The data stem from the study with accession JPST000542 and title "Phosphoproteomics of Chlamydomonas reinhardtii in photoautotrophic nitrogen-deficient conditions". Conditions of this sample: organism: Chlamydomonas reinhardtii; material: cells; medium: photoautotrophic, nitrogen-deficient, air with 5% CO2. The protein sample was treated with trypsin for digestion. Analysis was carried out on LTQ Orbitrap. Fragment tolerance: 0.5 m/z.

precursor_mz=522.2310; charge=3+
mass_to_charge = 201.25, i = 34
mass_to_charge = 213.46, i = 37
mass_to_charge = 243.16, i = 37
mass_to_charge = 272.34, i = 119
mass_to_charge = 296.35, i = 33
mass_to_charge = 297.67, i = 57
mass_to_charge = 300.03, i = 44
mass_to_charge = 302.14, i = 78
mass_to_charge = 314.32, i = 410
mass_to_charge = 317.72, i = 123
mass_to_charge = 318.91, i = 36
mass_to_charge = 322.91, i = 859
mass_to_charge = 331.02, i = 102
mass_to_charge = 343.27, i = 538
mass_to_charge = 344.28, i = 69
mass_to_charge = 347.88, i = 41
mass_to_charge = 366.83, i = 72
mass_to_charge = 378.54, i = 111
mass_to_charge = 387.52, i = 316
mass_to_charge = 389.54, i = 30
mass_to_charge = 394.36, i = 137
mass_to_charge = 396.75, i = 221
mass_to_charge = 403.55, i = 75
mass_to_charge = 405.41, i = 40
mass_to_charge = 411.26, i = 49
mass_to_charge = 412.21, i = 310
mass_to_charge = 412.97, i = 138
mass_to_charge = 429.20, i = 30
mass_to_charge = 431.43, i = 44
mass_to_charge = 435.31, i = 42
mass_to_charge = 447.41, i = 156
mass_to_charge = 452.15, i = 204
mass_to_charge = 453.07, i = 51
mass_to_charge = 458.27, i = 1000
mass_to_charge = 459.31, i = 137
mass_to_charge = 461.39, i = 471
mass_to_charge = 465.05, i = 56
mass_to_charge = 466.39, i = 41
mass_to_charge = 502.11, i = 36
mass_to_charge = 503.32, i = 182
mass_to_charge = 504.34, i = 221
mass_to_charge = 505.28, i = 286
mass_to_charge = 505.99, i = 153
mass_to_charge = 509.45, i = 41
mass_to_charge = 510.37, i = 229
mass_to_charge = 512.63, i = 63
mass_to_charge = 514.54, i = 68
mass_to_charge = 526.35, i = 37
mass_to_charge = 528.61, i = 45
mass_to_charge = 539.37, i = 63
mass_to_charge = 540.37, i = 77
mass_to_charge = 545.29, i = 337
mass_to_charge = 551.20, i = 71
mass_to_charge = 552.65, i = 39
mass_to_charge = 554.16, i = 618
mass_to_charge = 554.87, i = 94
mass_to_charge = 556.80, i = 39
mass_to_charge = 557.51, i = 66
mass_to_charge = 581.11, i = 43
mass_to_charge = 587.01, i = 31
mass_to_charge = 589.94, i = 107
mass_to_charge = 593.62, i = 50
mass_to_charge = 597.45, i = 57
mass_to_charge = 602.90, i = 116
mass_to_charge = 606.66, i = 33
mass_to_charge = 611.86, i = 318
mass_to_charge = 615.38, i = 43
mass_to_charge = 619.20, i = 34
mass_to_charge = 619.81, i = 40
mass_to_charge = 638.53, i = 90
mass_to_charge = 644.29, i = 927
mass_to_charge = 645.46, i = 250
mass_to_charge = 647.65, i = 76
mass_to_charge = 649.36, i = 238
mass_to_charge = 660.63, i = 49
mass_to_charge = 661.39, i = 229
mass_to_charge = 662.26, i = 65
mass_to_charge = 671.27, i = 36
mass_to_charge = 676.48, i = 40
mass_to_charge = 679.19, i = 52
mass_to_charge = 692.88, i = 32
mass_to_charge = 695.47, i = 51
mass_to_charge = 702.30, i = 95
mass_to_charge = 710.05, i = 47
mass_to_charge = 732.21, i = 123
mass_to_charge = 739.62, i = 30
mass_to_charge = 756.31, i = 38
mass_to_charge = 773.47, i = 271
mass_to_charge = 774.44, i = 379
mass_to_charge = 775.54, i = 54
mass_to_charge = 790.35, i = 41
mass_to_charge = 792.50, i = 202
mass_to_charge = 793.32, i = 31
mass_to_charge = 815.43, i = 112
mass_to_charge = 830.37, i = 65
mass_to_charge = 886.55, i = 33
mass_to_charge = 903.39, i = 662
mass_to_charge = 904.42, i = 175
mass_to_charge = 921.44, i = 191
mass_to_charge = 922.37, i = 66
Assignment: ERS[Phospho]PELEWDAPR
Assignment confidence: secure
Next best: none in contention
Modified residues: phosphorylation on S3; Elemental formula: C64H98N19O25P; Intensity explained: 60%; Order not shown by the fragments: E1-S3, P4-E5, P11-R12
Peak annotations:
- y2, 272.34
- y5++, 322.91
- y3, 343.27
- b6-H3PO4++, 347.88
- y6++, 387.52
- b6++, 396.75
- b7-H3PO4++, 412.21
- y4, 458.27
- y4 isotope, 459.31
- b7++, 461.39
- b8-H3PO4++, 505.28
- b8-H2O++, 545.29
- b8++, 554.16
- y9++, 556.80
- b9-H2O++, 602.90
- b9++, 611.86
- b10-H2O++, 638.53
- y5, 644.29
- y5 isotope, 645.46
- b5-H2O, 661.39
- y6, 773.47
- b6, 792.50
- b6 isotope, 793.32
- y7, 886.55
- b7-H2O, 903.39
- b7-H2O isotope, 904.42
- b7, 921.44
- b7 isotope, 922.37